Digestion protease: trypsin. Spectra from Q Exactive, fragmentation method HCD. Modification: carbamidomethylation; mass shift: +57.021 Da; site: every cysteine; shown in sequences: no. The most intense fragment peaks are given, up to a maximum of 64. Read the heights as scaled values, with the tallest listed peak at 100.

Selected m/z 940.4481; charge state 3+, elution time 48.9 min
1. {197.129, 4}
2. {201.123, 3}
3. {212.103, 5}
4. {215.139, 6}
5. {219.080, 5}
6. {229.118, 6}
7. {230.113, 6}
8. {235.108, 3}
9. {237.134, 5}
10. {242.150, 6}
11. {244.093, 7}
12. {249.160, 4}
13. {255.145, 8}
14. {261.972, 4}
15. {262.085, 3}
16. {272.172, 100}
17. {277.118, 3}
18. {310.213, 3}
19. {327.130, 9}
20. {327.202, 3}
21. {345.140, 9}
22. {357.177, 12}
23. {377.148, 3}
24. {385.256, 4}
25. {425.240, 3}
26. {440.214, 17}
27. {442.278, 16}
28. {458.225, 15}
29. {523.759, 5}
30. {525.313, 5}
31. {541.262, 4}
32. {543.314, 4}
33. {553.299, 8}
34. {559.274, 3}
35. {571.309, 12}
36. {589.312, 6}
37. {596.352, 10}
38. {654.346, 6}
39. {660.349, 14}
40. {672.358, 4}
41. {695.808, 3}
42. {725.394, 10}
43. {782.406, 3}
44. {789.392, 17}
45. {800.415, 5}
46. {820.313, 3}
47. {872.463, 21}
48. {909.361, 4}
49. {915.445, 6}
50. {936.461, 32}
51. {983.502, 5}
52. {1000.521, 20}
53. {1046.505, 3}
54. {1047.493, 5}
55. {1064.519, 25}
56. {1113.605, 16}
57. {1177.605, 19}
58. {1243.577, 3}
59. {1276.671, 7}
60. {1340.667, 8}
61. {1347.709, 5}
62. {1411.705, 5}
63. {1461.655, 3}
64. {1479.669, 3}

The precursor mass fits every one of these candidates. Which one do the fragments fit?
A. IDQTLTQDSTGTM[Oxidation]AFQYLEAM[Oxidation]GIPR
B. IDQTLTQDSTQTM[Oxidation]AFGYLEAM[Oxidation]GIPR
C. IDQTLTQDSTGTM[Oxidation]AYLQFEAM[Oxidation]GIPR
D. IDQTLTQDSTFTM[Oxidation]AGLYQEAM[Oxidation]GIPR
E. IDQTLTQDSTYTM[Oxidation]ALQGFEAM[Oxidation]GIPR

C, peptide IDQTLTQDSTGTM[Oxidation]AYLQFEAM[Oxidation]GIPR. Matched b and y ions by option: 16 for A, 15 for B, 19 for C, 13 for D and 14 for E.

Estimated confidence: 99%
Peak identities: y(2)+ 272.172, y(3)+ 385.256, y(4)+ 442.278, y(5)+ 589.312, y(6)+ 660.349, y(7)+ 789.392, y(8)+ 936.461, y(9)+ 1064.519, y(10)+ 1177.605, y(11)+ 1340.667, y(12)+ 1411.705, b(2)+ 229.118, b(3)+ 357.177, b(4)+ 458.225, b(5)+ 571.309, b(6)+ 672.358, b(7)+ 800.415, b(8)+ 915.445, b(14)+ 1479.669, y(2)-NH3+ 255.145, y(5)-CH4SO+ 525.313, y(6)-CH4SO+ 596.352, y(7)-CH4SO+ 725.394, y(8)-CH4SO+ 872.463, y(9)-CH4SO+ 1000.521, y(9)-H2O+ 1046.505, y(9)-NH3+ 1047.493, y(9)-H2O++ 523.759, y(10)-CH4SO+ 1113.605, y(11)-CH4SO+ 1276.671, y(12)-CH4SO+ 1347.709, b(4)-H2O+ 440.214, b(5)-H2O+ 553.299, b(6)-H2O+ 654.346, b(7)-H2O+ 782.406, b(12)-H2O+ 1243.577, b(14)-H2O+ 1461.655, a(2)+ 201.123, a(5)+ 543.314, int. TL-H2O 197.129, int. QT-H2O 212.103, int. TL 215.139, int. M[Oxidation]A 219.080, int. QT 230.113, int. AY 235.108, int. LQ 242.150, int. DQ 244.093, int. FE 277.118, int. DQT-H2O 327.130, int. DQT 345.140, int. GTM[Oxidation]A 377.148